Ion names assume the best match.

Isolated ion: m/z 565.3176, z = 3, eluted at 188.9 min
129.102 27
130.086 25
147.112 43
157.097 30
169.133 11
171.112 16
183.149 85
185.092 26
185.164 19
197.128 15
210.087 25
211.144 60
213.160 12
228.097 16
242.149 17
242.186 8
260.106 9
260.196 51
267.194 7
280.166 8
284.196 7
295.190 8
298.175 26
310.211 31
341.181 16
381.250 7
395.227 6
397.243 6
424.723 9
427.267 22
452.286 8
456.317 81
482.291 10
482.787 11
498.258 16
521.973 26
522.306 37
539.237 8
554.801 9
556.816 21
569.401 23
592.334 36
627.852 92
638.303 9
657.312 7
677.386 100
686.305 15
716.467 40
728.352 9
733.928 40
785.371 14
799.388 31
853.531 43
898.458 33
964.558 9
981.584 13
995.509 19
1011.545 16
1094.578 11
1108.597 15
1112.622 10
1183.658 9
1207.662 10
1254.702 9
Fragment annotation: y1-H2O 129.102 | y1-NH3 130.086 | y1 147.112 | int(PV-CO) 169.133 | int(VA) 171.112 | int(PL-CO) 183.149 | int(LV-CO) 185.164 | int(PV) 197.128 | b2-H2O 210.087 | int(PL) 211.144 | int(LV) 213.160 | b2 228.097 | int(VAA) 242.149 | y2-H2O 242.186 | int(MQ) 260.106 | y2 260.196 | int(LVA) 284.196 | int(PLV) 310.211 | b3 341.181 | int(PLVA) 381.250 | y7++ 427.267 | int(PLVAA) 452.286 | y4 456.317 | y8-NH3++ 482.787 | y14+++ 521.973 | y14+++ 13C 522.306 | y9++ 556.816 | y5 569.401 | y10++ 592.334 | y11++ 627.852 | y12++ 677.386 | y6 716.467 | y13++ 733.928 | y7 853.531 | y8-NH3 964.558 | y8 981.584 | y9 1112.622 | y10 1183.658 | y11 1254.702
Matches:
1. [+43.0058]-SPLVAAMQHFLPVLK [0.99]
Formula: C79H128N20O19S; Theoretical neutral mass: 1692.9385 Da; Precursor mass error: -4.5 ppm; Share of listed intensity explained: 76%; Bonds covered: 13 of 14; Species: Homo sapiens; Measured neutral mass: 1692.931 Da; Order not fixed by the main ion series: P12-V13

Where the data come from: This one is from Homo sapiens. Sample conditions: run type: fraction series; strain: HEK293; material: cells; dose: 1 mg peptide; fraction: 06. The protein sample was treated with trypsin for digestion. Fragmentation method: HCD.